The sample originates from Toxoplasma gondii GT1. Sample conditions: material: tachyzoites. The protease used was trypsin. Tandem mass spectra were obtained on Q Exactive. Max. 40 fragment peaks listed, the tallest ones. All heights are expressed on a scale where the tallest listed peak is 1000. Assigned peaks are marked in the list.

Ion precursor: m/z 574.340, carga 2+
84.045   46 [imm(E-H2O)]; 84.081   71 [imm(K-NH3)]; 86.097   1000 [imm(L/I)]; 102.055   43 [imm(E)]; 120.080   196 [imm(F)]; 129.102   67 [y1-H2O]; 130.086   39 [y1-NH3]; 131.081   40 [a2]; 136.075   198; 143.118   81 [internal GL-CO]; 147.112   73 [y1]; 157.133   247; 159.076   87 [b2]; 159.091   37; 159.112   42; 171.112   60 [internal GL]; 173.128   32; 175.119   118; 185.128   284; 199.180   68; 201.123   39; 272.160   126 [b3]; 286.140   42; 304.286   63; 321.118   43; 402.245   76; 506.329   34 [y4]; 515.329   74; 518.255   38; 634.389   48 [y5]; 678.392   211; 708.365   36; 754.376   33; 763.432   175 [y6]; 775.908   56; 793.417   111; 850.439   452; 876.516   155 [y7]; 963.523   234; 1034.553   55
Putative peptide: TGLLEQFLVK
Match probability: 99%
Modified residues: none
Formula: C54H90N12O15
Monoisotopic mass: 1146.6649 Da
Share of listed intensity explained: 47%
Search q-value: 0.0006
Species: Toxoplasma gondii
Observed mass: 1146.665 Da
Order not shown by the fragments: T1-G2, F7-V9